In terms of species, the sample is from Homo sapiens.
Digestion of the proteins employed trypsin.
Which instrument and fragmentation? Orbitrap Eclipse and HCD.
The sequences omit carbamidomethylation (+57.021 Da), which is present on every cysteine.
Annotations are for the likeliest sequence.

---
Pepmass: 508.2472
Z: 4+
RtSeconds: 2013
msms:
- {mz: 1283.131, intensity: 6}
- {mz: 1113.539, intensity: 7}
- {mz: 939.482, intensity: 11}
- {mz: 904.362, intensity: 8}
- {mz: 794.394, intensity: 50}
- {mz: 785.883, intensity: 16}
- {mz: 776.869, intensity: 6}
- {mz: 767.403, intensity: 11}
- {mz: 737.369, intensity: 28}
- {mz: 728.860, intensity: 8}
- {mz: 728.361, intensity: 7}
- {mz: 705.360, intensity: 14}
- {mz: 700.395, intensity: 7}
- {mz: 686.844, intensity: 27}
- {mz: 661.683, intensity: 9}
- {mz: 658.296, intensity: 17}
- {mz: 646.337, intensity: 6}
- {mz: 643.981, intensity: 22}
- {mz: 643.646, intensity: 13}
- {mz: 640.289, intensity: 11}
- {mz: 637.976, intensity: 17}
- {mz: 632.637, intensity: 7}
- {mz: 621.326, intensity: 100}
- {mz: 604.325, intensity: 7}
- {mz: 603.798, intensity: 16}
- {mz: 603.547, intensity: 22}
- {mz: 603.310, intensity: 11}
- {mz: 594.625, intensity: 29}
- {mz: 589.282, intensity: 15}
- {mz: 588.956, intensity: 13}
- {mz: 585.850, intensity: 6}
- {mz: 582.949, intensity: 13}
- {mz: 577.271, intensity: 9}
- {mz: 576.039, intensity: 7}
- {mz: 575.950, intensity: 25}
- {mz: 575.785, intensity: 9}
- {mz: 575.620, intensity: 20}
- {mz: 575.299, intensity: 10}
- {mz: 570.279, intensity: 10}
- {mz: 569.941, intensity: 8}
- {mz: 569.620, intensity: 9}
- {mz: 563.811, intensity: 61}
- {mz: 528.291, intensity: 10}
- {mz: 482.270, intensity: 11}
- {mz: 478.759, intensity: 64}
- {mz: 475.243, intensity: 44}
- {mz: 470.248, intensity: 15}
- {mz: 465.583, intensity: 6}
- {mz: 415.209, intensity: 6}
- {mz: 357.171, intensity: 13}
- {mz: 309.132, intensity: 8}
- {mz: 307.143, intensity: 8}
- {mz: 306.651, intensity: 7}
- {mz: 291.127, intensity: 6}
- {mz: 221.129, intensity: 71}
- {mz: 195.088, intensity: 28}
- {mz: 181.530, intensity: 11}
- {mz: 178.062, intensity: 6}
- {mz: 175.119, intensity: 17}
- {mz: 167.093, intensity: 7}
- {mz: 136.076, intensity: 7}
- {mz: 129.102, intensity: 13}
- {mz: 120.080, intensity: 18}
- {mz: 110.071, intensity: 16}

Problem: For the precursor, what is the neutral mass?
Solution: 2028.960 Da, where the mass equals 4 times (m/z − 1.00728).

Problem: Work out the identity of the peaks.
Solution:
y1 +R: 175.119
y3 +HY: 475.243
y7++: 478.759
y8++ +V: 528.291
y9++ +A: 563.811
y10++ +D: 621.326
y11++ +M: 686.844
y12++ +T: 737.369
y13++ +N: 794.394
y14+++ +H: 575.620
y15+++ +G: 594.625
y16+++ +F: 643.646
b6: 658.296
b8 +MD: 904.362
y7-NH3: 939.482
y7-NH3++: 470.248
y12-H2O++: 728.361
y12-NH3++: 728.860
y13-NH3++: 785.883
b6-H2O: 640.289
a2: 221.129
int GH-CO: 167.093
int GH: 195.088
int GHN: 309.132
int PRID: 482.270
immonium H: 110.071
immonium F: 120.080
immonium Y: 136.076
y14+++ 13C: 575.950
y16+++ 13C: 643.981

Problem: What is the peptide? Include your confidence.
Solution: TFGHNTMDAVPRIDHYR [99%]

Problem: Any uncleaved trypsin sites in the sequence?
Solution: Yes, 1; the enzyme did not cut after R12.

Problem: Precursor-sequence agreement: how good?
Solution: +0.4 ppm, based on a calculated m/z of 508.2470.

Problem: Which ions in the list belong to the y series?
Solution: y1, y3, y7, y8, y9, y10, y11, y12, y13, y14, y15 and y16.